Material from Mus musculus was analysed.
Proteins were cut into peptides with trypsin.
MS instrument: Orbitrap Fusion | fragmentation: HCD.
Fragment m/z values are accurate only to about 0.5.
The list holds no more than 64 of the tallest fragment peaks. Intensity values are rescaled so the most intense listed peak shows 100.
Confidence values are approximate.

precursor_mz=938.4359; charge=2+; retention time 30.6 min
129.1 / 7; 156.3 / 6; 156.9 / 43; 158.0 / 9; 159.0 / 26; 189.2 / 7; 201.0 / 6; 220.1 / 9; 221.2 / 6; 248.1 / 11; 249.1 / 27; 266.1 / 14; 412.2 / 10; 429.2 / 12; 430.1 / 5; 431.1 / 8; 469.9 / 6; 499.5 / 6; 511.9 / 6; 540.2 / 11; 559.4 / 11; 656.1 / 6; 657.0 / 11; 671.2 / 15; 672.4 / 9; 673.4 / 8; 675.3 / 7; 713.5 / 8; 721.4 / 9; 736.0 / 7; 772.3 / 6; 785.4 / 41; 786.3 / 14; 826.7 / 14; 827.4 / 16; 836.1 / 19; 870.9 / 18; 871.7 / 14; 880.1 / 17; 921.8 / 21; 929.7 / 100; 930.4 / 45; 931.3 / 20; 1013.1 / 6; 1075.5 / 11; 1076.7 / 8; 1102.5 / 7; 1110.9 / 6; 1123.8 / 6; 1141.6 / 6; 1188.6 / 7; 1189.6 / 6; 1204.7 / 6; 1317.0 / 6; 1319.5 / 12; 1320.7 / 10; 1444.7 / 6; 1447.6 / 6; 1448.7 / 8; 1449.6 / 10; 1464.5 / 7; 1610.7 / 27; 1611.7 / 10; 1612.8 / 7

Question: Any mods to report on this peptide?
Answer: Negative.

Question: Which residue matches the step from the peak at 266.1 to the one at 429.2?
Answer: That is a gap of 163.1, so it matches tyrosine (Y) (residue mass 163.1).

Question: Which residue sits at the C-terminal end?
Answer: Valine [V].

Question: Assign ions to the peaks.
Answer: {"189.2": "y2 +AV", "1075.5": "y9", "1188.6": "y10 +I", "1319.5": "y11 +M", "1447.6": "y12 +Q", "1610.7": "y13 +Y", "266.1": "b2 +QH", "429.2": "b3 +Y", "880.1": "b14++", "248.1": "b2-H2O", "249.1": "b2-NH3", "412.2": "b3-NH3", "540.2": "b4-NH3", "671.2": "b5-NH3", "929.7": "p-H2O++", "1076.7": "y9 isotope", "1189.6": "y10 isotope", "1611.7": "y13 isotope"}

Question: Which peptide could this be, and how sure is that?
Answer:
* QHYQMIQREDQETAV: 0.99

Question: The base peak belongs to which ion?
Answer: The peak at m/z 929.7 is assigned to p-H2O++, which represents the whole peptide after loss of water.

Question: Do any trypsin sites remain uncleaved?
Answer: Cleavage was missed after R8, for a total of 1.

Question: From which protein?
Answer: Diacylglycerol kinase zeta (Dgkz, Q80UP3), residues 915 to 929.